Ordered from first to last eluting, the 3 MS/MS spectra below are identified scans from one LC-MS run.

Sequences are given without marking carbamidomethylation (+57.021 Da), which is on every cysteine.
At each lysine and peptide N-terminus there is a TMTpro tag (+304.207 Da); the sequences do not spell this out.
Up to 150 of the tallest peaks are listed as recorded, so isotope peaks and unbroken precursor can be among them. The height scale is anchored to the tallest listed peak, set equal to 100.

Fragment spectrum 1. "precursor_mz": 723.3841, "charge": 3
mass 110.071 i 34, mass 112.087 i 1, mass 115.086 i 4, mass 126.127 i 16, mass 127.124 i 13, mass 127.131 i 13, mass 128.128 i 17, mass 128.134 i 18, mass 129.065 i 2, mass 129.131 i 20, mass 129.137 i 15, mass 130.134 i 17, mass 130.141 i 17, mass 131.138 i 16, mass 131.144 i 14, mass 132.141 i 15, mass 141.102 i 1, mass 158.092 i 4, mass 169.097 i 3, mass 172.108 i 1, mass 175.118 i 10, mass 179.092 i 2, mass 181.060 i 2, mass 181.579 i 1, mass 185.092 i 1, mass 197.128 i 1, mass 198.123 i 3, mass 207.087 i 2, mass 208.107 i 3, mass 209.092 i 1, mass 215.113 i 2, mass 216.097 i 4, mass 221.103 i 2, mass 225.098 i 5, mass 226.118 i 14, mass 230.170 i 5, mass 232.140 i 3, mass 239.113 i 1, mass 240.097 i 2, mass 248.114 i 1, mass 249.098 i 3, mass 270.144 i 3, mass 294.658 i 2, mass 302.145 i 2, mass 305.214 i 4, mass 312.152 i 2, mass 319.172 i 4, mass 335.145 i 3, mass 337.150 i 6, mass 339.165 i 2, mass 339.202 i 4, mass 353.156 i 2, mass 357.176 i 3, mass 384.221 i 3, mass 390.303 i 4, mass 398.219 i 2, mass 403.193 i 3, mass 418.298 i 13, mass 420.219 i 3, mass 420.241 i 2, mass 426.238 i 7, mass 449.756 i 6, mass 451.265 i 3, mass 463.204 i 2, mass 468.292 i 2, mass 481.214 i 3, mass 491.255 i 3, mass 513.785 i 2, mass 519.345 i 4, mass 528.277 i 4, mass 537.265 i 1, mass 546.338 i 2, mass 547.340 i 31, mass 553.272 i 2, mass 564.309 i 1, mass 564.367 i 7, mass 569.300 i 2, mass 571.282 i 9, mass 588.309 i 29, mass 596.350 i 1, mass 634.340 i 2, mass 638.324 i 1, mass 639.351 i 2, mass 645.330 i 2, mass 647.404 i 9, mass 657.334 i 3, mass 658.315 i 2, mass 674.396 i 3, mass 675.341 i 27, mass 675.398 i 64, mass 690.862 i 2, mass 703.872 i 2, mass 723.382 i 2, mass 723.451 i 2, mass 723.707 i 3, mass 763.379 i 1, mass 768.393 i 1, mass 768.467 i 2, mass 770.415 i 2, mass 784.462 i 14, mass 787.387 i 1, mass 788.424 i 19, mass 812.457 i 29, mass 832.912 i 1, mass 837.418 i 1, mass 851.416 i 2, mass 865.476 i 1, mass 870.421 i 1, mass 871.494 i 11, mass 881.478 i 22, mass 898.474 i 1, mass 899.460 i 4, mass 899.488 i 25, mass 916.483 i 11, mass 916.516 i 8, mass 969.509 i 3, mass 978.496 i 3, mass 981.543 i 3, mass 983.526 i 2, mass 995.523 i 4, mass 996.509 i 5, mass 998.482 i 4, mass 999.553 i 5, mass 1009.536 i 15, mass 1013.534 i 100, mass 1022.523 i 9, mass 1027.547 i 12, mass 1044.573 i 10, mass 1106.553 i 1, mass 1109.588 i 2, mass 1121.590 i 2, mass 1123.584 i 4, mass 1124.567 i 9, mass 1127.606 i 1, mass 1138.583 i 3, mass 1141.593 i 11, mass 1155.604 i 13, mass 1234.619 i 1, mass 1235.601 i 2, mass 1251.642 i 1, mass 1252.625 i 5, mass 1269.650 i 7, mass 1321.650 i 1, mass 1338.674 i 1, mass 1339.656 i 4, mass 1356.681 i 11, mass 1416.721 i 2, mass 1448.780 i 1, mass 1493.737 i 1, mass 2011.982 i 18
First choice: LEQHSQQPQLSPATSGR (prob. 99%)
Explained peaks: imm. H = 110.071; imm. R-NH3 = 112.087; tag reporter = 126.127; tag reporter = 127.124; tag reporter = 127.131; tag reporter = 128.128; tag reporter = 128.134; tag reporter = 129.131; tag reporter = 129.137; tag reporter = 130.134; tag reporter = 130.141; tag reporter = 131.138; tag reporter = 131.144; tag reporter = 132.141; internal PA-CO = 141.102; y1-NH3 = 158.092; internal PA = 169.097; y1 = 175.118; internal SP = 185.092; internal QP-CO = 198.123; internal HS-H2O = 207.087; y2-NH3 = 215.113; internal SQ = 216.097; internal HS = 225.098; internal QP = 226.118; y2 = 232.140; internal PAT = 270.144; y6^2+ = 294.658; y3-NH3 = 302.145; whole tag = 305.214; y3 = 319.172; internal QHS-H2O = 335.145; internal PQL = 339.202; internal QHS = 353.156; internal SPAT = 357.176; a1 = 390.303; b4-NH3^2+ = 398.219; y4-NH3 = 403.193; b1 = 418.298; y4 = 420.219; internal QHSQ = 481.214; y5 = 491.255; a2 = 519.345; b2 = 547.340; b7-H2O^2+ = 569.300; y6-NH3 = 571.282; y6 = 588.309; a3 = 647.404; y7-H2O = 657.334; y7-NH3 = 658.315; y7 = 675.341; b3 = 675.398; b9^2+ = 690.862; parent^3+ = 723.382; y8-H2O = 770.415; a4 = 784.462; y8 = 788.424; b4 = 812.457; a5 = 871.494; b5-H2O = 881.478; y9-H2O = 898.474; y9-NH3 = 899.460; b5 = 899.488; y9 = 916.483; y10-H2O = 995.523; y10-NH3 = 996.509; a6 = 999.553; b6-H2O = 1009.536; y10 = 1013.534; b6 = 1027.547; y11-H2O = 1123.584; y11-NH3 = 1124.567; a7 = 1127.606; b7-NH3 = 1138.583; y11 = 1141.593; b7 = 1155.604; y12-H2O = 1251.642; y12-NH3 = 1252.625; y12 = 1269.650; y13-H2O = 1338.674; y13-NH3 = 1339.656; y13 = 1356.681; y14 = 1493.737

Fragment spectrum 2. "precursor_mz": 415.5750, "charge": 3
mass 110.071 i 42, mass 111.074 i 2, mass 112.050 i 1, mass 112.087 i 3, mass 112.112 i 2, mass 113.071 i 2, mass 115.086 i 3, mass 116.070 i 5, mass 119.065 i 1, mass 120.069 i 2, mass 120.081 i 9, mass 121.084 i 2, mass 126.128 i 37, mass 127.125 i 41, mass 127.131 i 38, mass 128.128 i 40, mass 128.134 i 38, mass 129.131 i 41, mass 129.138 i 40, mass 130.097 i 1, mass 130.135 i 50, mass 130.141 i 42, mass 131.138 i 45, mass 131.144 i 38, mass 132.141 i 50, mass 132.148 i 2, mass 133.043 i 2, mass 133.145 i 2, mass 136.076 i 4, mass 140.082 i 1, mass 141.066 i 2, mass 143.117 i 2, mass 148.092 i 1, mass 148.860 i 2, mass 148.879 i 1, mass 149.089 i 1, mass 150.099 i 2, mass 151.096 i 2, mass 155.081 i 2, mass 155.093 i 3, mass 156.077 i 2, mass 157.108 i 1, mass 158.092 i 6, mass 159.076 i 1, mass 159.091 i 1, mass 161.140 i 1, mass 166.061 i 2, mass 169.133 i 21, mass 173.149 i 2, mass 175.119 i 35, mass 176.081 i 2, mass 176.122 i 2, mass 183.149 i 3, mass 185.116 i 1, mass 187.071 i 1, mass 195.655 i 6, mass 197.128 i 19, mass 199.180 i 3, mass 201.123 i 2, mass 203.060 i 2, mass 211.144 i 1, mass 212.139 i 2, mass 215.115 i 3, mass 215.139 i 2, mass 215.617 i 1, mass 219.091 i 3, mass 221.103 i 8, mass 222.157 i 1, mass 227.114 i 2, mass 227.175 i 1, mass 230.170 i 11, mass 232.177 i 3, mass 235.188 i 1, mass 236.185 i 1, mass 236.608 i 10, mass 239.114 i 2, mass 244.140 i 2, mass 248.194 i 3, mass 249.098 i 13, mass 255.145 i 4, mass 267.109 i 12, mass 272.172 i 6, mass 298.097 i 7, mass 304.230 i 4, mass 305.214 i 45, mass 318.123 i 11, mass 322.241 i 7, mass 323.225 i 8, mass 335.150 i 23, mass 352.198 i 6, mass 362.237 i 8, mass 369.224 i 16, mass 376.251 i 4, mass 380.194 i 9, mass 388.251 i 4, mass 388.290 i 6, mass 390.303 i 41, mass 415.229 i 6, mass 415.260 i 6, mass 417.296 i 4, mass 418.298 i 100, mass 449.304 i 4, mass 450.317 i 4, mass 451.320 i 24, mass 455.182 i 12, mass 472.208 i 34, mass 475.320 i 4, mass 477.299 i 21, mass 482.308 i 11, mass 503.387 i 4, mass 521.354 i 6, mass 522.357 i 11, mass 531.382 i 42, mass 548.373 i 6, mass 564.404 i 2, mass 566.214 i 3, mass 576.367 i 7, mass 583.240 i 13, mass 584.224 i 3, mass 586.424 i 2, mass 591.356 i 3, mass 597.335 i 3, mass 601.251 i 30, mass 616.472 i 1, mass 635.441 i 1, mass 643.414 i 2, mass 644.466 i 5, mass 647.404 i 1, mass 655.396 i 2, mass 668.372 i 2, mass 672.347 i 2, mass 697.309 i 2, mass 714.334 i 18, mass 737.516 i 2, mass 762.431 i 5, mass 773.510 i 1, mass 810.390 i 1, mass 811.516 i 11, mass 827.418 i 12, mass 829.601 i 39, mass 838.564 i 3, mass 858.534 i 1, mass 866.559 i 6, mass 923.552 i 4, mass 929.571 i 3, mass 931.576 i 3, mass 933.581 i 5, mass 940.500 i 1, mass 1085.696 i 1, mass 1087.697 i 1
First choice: ILLEHCR (prob. 85%) / LLLEHCR (prob. 15%)
Explained peaks, assuming the first: imm. H = 110.071; imm. H isotope = 111.074; imm. R-NH3 = 112.087; tag reporter = 126.128; tag reporter = 127.125; tag reporter = 127.131; tag reporter = 128.128; tag reporter = 128.134; tag reporter = 129.131; tag reporter = 129.138; tag reporter = 130.135; tag reporter = 130.141; tag reporter = 131.138; tag reporter = 131.144; tag reporter = 132.141; tag reporter = 132.148; imm. C(cam) = 133.043; tag reporter = 133.145; y1-H2O = 157.108; y1-NH3 = 158.092; y1 = 175.119; y1 isotope = 176.122; internal LL-CO = 199.180; internal LL = 227.175; y3^2+ = 236.608; internal EH-CO = 239.114; internal EH-H2O = 249.098; internal EH = 267.109; internal HC = 298.097; whole tag = 305.214; y2-NH3 = 318.123; y2 = 335.150; internal LEH = 380.194; a1 = 390.303; b1 = 418.298; y3-NH3 = 455.182; y3 = 472.208; a2 = 503.387; b2 = 531.382; y4-H2O = 583.240; y4-NH3 = 584.224; y4 = 601.251; a3 = 616.472; b3 = 644.466; y5-NH3 = 697.309; y5 = 714.334; b4 = 773.510; y6-NH3 = 810.390; y6 = 827.418

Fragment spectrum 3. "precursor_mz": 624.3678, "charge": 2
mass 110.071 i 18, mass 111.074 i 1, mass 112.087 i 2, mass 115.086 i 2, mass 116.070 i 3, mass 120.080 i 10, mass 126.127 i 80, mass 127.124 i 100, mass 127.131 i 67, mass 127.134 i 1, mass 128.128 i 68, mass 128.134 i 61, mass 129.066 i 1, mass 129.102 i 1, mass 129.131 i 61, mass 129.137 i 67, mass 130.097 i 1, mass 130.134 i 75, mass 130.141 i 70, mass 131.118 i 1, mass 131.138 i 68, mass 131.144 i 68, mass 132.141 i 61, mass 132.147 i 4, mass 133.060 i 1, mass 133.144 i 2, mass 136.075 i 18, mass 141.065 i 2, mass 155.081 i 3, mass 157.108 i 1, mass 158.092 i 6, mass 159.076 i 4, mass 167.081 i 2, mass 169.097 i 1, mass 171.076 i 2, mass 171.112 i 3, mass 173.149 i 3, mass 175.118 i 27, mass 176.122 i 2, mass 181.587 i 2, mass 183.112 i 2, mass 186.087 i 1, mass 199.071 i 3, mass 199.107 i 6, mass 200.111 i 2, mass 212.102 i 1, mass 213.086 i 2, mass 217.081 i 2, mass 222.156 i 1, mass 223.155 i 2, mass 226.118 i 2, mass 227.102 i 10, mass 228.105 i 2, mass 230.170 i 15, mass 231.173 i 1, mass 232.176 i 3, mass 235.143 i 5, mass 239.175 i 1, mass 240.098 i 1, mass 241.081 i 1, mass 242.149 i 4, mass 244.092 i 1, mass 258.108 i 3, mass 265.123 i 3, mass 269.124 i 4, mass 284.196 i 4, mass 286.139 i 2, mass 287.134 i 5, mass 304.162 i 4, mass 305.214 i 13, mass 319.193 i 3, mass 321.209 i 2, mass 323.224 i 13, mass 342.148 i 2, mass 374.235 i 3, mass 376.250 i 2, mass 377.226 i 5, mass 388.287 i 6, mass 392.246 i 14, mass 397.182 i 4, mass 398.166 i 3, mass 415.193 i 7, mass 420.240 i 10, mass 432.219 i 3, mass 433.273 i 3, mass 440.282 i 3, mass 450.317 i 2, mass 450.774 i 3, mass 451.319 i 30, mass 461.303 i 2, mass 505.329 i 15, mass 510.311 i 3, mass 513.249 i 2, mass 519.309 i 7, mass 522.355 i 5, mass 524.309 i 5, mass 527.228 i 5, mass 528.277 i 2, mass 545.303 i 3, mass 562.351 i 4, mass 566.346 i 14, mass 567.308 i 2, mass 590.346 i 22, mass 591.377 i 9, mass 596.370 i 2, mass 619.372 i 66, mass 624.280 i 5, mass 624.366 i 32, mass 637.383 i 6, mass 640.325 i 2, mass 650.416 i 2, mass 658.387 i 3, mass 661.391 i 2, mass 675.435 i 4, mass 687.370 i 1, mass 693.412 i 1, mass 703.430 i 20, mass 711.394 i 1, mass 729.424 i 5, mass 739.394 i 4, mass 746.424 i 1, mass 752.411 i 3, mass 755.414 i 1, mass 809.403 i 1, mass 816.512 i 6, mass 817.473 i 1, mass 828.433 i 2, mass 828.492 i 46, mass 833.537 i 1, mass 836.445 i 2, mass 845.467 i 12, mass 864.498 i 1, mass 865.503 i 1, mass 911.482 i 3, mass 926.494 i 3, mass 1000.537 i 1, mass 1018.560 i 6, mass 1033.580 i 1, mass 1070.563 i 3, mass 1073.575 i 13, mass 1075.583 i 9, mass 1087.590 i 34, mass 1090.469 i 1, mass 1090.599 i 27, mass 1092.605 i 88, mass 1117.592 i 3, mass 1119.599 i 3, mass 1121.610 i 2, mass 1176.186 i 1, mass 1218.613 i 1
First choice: DVAILQER (prob. 85%) / DVALLQER (prob. 10%)
Explained peaks, assuming the first: imm. R-NH3 = 112.087; tag reporter = 126.127; tag reporter = 127.124; tag reporter = 127.131; tag reporter = 127.134; tag reporter = 128.128; tag reporter = 128.134; tag reporter = 129.131; tag reporter = 129.137; tag reporter = 130.134; tag reporter = 130.141; tag reporter = 131.138; tag reporter = 131.144; tag reporter = 132.141; tag reporter = 132.147; tag reporter = 133.144; y1-H2O = 157.108; y1-NH3 = 158.092; y1 = 175.118; y1 isotope = 176.122; internal VAI = 284.196; y2-NH3 = 287.134; y2 = 304.162; whole tag = 305.214; a1 = 392.246; y3-NH3 = 415.193; b1 = 420.240; y3 = 432.219; b2 = 519.309; y4-NH3 = 528.277; y4 = 545.303; a3 = 562.351; b3 = 590.346; parent^2+ = 624.366; y5 = 658.387; a4 = 675.435; b4 = 703.430; y6 = 729.424; b5 = 816.512; y7 = 828.492

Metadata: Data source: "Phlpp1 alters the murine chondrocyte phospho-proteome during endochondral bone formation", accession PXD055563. The sample material stems from Mus musculus. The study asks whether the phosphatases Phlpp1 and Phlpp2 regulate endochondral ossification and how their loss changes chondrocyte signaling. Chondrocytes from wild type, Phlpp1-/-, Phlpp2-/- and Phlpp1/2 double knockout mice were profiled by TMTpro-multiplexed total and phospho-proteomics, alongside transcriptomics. The sample: material: chondrocytes; extract: total protein (unenriched); fraction: 10. Protease: trypsin. Note that the instrument was Orbitrap Fusion Lumos.